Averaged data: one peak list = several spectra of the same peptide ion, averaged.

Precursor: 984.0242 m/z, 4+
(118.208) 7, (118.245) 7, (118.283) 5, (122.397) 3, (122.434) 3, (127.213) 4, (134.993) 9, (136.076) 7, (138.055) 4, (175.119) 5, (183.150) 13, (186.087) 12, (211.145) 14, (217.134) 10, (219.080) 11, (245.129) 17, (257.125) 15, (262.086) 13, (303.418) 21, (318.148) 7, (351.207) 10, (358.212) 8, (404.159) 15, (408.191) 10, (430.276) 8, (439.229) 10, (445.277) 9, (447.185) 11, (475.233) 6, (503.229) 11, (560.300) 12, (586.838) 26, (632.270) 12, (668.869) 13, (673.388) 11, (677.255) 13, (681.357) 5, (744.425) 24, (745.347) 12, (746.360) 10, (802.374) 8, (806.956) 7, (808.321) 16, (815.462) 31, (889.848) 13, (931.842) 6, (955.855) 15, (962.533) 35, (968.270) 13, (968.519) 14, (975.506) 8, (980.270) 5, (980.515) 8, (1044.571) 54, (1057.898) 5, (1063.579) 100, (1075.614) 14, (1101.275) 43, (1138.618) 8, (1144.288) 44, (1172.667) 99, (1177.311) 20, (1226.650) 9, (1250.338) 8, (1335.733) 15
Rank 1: GQAM(+15.99)VEIGPGLAALTEPVGERLDQLTVIELDRDLAAR
Estimated confidence: 0.90
Modified residues: oxidation on M4
Elemental formula: C169H286N48O57S
Share of listed intensity explained: 42%
From protein: Ribosomal RNA small subunit methyltransferase A (rsmA, P06992)
Protein positions: 38-74
Residues the ladder does not order: G1-Q2, P9-A12, A13-G19, E20-D23, Q24-D31, R32-D33, L34-A36
Assignments: 1063.579 = y18(2+) | 1044.571 = y29(3+) | 1144.288 = y32(3+) | 1101.275 = y31(3+) | 1177.311 = y33(3+) | 257.125 = b3 | 404.159 = b4 | 745.347 = b7 | 632.270 = b6 | 186.087 = b2 | 503.229 = b5 | 447.185 = AM(+15.99)VE internal | 746.360 = b7 M+1 | 351.207 = y6(2+) | 439.229 = b5-CH4SO | 802.374 = b8 | 430.276 = y4 | 806.956 = y14(2+) | 318.148 = AM(+15.99)V internal | 475.233 = a5 | 931.842 = y25(3+) | 681.357 = b7-CH4SO | 175.119 = y1

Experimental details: Derived from Escherichia coli. Fragmentation mode: HCD.